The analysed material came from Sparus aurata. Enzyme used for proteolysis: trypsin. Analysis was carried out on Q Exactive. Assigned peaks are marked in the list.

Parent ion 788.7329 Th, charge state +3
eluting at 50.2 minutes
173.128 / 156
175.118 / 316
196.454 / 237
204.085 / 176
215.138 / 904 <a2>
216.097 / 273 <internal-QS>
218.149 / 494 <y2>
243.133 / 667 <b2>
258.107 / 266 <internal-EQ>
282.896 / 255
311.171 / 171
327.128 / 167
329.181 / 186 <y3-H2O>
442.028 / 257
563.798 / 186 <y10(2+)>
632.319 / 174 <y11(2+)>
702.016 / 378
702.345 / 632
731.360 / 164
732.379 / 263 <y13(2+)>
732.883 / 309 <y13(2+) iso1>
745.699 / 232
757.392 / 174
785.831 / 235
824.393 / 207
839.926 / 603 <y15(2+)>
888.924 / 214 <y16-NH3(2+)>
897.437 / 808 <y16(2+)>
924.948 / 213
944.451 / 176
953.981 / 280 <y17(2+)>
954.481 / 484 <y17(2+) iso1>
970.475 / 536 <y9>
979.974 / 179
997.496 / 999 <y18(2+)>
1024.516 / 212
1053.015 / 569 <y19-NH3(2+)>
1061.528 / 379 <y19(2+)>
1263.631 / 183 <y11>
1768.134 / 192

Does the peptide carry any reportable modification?
Nope.

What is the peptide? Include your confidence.
LEQSLDSQSLHRPPNSLDEAK (99%)

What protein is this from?
Apoptotic protease-activating factor 1 (APAF1, A0A671VQ00), residues 208 to 228.